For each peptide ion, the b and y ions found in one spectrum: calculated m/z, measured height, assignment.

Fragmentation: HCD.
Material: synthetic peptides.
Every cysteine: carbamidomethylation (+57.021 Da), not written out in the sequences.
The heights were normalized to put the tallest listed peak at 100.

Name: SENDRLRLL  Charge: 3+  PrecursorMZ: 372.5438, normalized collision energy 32
(132.102 10) "y1"
(217.082 6) "b2"
(245.186 6) "y2"
(335.740 30) "y5++"
(393.253 9) "y6++"
(401.287 12) "y3"
(450.275 100) "y7++"
(514.371 19) "y4"
(514.796 72) "y8++"

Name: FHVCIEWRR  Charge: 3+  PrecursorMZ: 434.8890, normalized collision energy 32
(166.114 1) "y2++"
(175.119 15) "y1"
(259.153 26) "y3++"
(285.135 31) "b2"
(323.675 1) "y4++"
(331.220 1) "y2"
(380.217 4) "y5++"
(384.203 5) "b3"
(460.232 35) "y6++"
(509.766 100) "y7++"
(517.299 3) "y3"
(544.234 1) "b4"
(578.296 15) "y8++"
(646.342 2) "y4"
(657.318 1) "b5"
(759.426 1) "y5"
(786.360 1) "b6"
(919.457 1) "y6"
(1018.525 1) "y7"

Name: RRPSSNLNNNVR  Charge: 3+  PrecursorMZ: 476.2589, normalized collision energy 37
(157.108 17) "b2++"
(175.119 88) "y1"
(249.151 5) "b4++"
(274.187 17) "y2"
(292.667 10) "b5++"
(313.210 6) "b2"
(349.688 50) "b6++"
(388.230 15) "y3"
(406.230 19) "b7++"
(463.252 52) "b8++"
(502.273 54) "y4"
(520.273 80) "b9++"
(577.295 81) "b10++"
(584.326 6) "b5"
(616.316 100) "y5"
(626.829 10) "b11++"
(635.834 16) "y11++"
(698.369 8) "b6"
(729.400 29) "y6"
(843.443 12) "y7"
(930.475 8) "y8"
(1114.560 21) "y10"

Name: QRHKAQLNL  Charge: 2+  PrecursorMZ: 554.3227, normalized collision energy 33
(132.102 24) "y1"
(246.145 55) "y2"
(285.167 36) "b2"
(375.212 37) "b6++"
(422.226 43) "b3"
(431.754 100) "b7++"
(488.775 86) "b8++"
(550.321 54) "b4"
(621.358 48) "b5"
(749.417 90) "b6"
(862.501 59) "b7"

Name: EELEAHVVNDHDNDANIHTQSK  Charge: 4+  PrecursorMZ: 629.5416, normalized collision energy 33
(147.113 100) "y1"
(234.145 50) "y2"
(259.092 68) "b2"
(300.659 35) "y5++"
(355.161 28) "b6++"
(357.201 22) "y6++"
(460.548 33) "y12+++"
(463.251 56) "y4"
(600.310 58) "y5"
(621.789 30) "y11++"
(648.637 52) "y17+++"
(672.316 47) "y18+++"
(690.319 33) "y12++"
(715.330 46) "y19+++"
(753.025 38) "y20+++"
(790.351 44) "b21+++"
(854.388 59) "y15++"
(903.922 40) "y16++"

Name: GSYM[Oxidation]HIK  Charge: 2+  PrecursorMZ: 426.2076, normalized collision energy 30
(145.061 34) "b2"
(147.113 100) "y1"
(260.197 48) "y2"
(308.124 5) "b3"
(354.181 57) "y5++"
(397.256 47) "y3"
(397.697 68) "y6++"
(544.291 64) "y4"
(592.218 15) "b5"
(707.354 45) "y5"